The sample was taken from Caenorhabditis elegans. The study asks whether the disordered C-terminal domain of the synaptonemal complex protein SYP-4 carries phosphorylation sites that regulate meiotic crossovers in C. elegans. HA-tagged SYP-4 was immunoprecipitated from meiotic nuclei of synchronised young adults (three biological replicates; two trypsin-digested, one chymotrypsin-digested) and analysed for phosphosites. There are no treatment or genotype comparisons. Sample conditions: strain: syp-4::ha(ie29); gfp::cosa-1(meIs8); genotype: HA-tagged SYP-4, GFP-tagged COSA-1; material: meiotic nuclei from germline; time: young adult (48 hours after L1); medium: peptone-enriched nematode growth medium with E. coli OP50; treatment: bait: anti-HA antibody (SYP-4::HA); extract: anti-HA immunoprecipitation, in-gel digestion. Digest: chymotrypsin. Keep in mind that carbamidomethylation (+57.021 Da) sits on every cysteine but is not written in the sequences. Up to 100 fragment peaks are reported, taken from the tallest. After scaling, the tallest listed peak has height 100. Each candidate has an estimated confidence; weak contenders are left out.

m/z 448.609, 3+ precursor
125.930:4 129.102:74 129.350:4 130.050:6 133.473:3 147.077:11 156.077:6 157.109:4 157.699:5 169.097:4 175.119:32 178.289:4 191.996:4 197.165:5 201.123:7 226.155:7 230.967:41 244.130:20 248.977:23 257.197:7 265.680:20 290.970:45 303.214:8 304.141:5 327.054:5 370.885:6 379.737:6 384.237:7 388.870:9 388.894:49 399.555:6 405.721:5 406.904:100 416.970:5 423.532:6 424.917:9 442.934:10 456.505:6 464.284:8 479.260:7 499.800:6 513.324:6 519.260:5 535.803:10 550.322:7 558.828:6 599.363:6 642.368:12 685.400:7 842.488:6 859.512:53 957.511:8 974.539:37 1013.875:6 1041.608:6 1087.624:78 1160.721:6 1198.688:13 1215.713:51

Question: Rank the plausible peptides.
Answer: KKIDTVEARKR (0.99)

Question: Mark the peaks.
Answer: 129.10 is b2++; 157.11 is y1-H2O+; 175.12 is y1+; 201.12 is int TV; 257.20 is b2+; 265.68 is y4++; 303.21 is y2+; 379.74 is y6++; 442.93 is parent-NH3+++; 479.26 is y8-NH3++; 513.32 is y4-NH3+; 535.80 is y9-NH3++; 599.36 is y10-H2O++; 642.37 is y5-NH3+; 842.49 is y7-NH3+; 859.51 is y7+; 957.51 is y8-NH3+; 974.54 is y8+; 1041.61 is b9+; 1087.62 is y9+; 1198.69 is y10-NH3+; 1215.71 is y10+

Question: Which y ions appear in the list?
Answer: y1, y2, y4, y6, y7, y8, y9 and y10.

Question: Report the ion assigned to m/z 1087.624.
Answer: m/z 1087.624, ion y9+, the last 9 residues (IDTVEARKR), charge 1+.

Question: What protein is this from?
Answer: Threonylcarbamoyladenosine tRNA methylthiotransferase (Y92H12BL.1, Q8MXQ7), residues 267 to 277 (not unique: other genes encoding it, 1).

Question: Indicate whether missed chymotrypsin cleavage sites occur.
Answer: There are none.